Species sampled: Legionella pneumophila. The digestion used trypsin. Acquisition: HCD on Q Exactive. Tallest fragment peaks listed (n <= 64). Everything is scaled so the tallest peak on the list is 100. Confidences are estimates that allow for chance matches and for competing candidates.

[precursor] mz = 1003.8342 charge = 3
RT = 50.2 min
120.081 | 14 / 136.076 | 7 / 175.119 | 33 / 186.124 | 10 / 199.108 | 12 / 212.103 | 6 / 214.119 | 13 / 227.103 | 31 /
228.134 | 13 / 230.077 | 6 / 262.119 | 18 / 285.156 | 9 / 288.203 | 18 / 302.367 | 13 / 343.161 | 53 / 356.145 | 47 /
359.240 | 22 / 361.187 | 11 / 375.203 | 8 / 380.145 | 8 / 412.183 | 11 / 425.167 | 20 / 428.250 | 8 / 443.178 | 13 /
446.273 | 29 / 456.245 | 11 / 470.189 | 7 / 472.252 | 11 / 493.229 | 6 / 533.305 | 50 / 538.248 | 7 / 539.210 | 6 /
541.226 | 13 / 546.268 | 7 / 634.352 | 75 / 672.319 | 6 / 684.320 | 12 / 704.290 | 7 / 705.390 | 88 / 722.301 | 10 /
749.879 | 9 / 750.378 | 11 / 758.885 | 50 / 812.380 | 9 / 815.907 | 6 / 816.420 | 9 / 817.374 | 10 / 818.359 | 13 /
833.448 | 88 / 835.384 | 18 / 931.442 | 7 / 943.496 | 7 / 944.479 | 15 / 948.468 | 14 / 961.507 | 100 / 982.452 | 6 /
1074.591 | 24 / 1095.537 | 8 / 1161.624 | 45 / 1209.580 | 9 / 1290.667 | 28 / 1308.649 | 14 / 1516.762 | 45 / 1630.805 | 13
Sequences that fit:
- INDLSEYLFNVANPEESLQQATSSALR [99%]
Mods: none
Molecular formula: C130H205N35O47
Theoretical neutral mass: 3008.4727 Da
Mass error: +2.7 ppm
Intensity explained: 93%
Bond coverage: 23 of 26
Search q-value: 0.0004
From protein: Protein HflK (hflK, A0A378K252)
Protein positions: 144-170
Ion assignments: 175.12 y1, 288.20 y2, 359.24 y3, 446.27 y4, 533.31 y5, 634.35 y6, 705.39 y7, 833.45 y8, 961.51 y9, 1074.59 y10, 1161.62 y11, 1290.67 y12, 1516.76 y14, 758.89 y14²⁺, 1630.81 y15, 815.91 y15²⁺, 228.13 b2, 343.16 b3, 456.25 b4, 672.32 b6, 835.38 b7, 948.47 b8, 1095.54 b9, 1209.58 b10, 1308.65 b11, 816.42 y8-NH3, 943.50 y9-H2O, 944.48 y9-NH3, 472.25 y9-H2O²⁺, 749.88 y14-H2O²⁺, 750.38 y14-NH3²⁺, 817.37 b7-H2O, 818.36 b7-NH3, 931.44 b8-NH3, 428.25 a4, 186.12 internal NV-CO, 199.11 internal PE-CO, 212.10 internal NP, 214.12 internal NV, 227.10 internal PE, 230.08 internal ND, 262.12 internal FN, 285.16 internal NVA, 356.15 internal PEE, 361.19 internal FNV, 375.20 internal LFN, 380.15 internal SEY, 412.18 internal ANPE, 443.18 internal PEES, 470.19 internal NPEE, 493.23 internal LSEY, 684.32 internal PEESLQ, 120.08 immonium F, 136.08 immonium Y